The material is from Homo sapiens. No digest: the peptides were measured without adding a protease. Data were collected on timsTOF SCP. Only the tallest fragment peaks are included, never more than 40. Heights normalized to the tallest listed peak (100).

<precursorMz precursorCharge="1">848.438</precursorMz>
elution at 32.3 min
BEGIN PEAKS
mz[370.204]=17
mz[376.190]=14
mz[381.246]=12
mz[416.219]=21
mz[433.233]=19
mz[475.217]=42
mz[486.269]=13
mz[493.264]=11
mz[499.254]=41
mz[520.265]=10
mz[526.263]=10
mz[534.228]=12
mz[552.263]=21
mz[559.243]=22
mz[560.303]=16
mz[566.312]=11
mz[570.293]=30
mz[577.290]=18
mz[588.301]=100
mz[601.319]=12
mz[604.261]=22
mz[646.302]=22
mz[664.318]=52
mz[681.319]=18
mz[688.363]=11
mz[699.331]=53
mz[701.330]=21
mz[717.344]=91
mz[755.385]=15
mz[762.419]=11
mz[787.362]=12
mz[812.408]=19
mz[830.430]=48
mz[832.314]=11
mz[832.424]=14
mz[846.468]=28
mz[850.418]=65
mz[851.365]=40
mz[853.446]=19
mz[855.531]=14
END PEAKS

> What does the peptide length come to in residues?
A total of 9 residues.

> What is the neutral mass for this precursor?
847.431 Da, calculated as (m/z − 1.00728) × 1.

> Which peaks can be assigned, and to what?
416.219 is b5; 433.233 is y4; 499.254 is b6-H2O; 520.265 is y5; 560.303 is a7; 570.293 is b7-H2O; 577.290 is y6; 588.301 is b7; 646.302 is y7-H2O; 664.318 is y7; 699.331 is b8-H2O; 717.344 is b8; 830.430 is p-H2O

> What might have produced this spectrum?
ALSGSTAEL (0.99)

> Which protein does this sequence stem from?
Nesprin-2 (SYNE2, Q8WXH0), residues 1742 to 1750.